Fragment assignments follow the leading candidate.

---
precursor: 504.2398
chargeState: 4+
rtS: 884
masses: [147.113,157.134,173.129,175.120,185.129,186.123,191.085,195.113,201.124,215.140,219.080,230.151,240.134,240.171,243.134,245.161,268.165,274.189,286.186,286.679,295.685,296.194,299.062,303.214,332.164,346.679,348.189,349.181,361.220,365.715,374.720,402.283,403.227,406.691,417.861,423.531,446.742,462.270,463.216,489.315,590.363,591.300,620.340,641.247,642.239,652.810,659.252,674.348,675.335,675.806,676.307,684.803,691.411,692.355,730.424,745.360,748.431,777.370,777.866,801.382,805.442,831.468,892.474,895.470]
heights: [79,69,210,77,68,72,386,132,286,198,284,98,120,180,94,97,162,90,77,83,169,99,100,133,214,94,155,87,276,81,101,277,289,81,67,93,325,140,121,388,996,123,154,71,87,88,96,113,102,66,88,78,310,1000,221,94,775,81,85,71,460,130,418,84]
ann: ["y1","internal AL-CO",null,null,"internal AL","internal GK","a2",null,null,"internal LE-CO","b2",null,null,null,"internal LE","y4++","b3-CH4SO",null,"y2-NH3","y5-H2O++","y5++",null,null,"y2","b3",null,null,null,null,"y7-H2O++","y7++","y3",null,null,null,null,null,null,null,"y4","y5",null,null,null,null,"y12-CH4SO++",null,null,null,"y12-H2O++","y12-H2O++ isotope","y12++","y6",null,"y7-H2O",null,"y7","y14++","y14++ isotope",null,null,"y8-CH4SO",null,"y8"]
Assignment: M(ox)ALEGKDDNEM(ox)GTTSVRK (90%)
Elemental formula: C79H136N24O33S2 | Calculated mass: 2012.9143 Da | Precursor mass error: +7.8 ppm | Intensity explained: 51% | Residues the ladder does not order: M1-A2, G5-K6, D7-E10

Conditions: Digestion was done with trypsin. Instrument = Q Exactive HF; fragmentation = HCD.